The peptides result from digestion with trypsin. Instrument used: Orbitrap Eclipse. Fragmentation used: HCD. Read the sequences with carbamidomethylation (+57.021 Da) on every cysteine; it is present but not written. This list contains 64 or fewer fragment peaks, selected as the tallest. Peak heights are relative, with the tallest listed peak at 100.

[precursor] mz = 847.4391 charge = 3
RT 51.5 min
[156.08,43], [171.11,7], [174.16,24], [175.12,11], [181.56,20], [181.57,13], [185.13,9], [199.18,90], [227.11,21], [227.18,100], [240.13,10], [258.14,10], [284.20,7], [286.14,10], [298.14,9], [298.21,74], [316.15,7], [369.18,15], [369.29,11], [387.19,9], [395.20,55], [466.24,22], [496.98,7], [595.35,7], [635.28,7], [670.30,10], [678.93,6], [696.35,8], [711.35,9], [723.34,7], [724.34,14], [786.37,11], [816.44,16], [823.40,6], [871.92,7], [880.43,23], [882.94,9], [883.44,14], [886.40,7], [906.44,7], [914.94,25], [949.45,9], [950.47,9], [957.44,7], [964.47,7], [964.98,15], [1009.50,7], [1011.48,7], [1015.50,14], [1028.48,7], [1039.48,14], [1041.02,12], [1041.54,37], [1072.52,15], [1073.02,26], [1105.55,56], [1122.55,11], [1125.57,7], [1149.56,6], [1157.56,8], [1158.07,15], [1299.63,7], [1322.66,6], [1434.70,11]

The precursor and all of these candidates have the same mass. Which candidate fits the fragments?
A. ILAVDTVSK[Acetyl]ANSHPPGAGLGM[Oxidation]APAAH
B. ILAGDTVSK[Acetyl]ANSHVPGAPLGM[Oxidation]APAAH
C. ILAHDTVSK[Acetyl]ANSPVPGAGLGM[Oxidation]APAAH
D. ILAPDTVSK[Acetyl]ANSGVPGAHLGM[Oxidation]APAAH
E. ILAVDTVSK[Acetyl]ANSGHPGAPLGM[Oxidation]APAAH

E (ILAVDTVSK[Acetyl]ANSGHPGAPLGM[Oxidation]APAAH). b and y ions matched: 13 for A, 10 for B, 8 for C, 8 for D and 15 for E.

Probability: 0.99
Marked peaks: 156.08 -> y1+; 171.11 -> int AV; 185.13 -> int LA; 199.18 -> a2+; 227.11 -> y2+; 227.18 -> b2+; 240.13 -> int APA; 258.14 -> int SK[Acetyl]; 284.20 -> int LAV; 286.14 -> int AVD; 298.14 -> int VDT-H2O; 298.21 -> b3+; 316.15 -> int VDT; 387.19 -> int AVDT; 395.20 -> y4+; 466.24 -> y5+; 595.35 -> b6-H2O+; 670.30 -> y7+; 786.37 -> y17++; 816.44 -> y9-CH4SO+; 880.43 -> y9+; 882.94 -> y19-CH4SO++; 883.44 -> y19-CH4SO++ 13C; 906.44 -> y19-NH3++; 914.94 -> y19++; 964.47 -> y20++; 964.98 -> y20++ 13C; 1041.54 -> y12-CH4SO+; 1072.52 -> y22++; 1073.02 -> y22++ 13C; 1105.55 -> y12+; 1125.57 -> y24-CH4SO++; 1157.56 -> y24++; 1158.07 -> y24++ 13C; 1299.63 -> y14+; 1322.66 -> y15-CH4SO+